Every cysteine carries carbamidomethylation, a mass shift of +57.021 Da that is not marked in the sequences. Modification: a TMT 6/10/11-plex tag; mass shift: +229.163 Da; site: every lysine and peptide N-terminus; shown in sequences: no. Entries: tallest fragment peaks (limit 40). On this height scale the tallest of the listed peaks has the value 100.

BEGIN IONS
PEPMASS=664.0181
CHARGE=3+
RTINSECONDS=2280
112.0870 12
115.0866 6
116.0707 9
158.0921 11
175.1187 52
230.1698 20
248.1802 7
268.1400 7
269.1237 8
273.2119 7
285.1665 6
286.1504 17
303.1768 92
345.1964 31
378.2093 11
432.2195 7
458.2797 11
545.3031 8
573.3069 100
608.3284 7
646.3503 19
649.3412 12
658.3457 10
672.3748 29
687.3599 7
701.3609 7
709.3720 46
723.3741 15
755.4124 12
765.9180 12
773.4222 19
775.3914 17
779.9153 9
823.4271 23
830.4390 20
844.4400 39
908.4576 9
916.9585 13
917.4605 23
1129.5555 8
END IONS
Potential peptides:
#1 DLDVTATNRETLEQR 99%
Elemental formula: C79[13C]4H141N24[15N]O31 | Calculated monoisotopic mass: 1989.0330 Da | Mass error: -0.3 ppm | Matched intensity: 81% | Backbone bonds with an ion: 11 of 14 | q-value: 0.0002
Peak assignments: 573.31 is b3 | 303.18 is y2 | 175.12 is y1 | 709.37 is y12^2 | 844.44 is b13^2 | 345.20 is b1 | 672.37 is b4 | 823.43 is y14^2 | 230.17 is cleaved tag | 773.42 is b5 | 646.35 is y5 | 775.39 is y6 | 286.15 is y2-17 | 723.37 is b11^2 | 755.41 is b5-18 | 112.09 is imm. R-17 | 158.09 is y1-17 | 458.28 is b2 | 658.35 is precursor-17^3 | 908.46 is b14^2 | 779.92 is b12^2 | 545.30 is y4 | 1129.56 is y9-17 | 608.33 is b9^2 | 432.22 is y3 | 285.17 is y2-18

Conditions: The enzyme used for digestion was trypsin.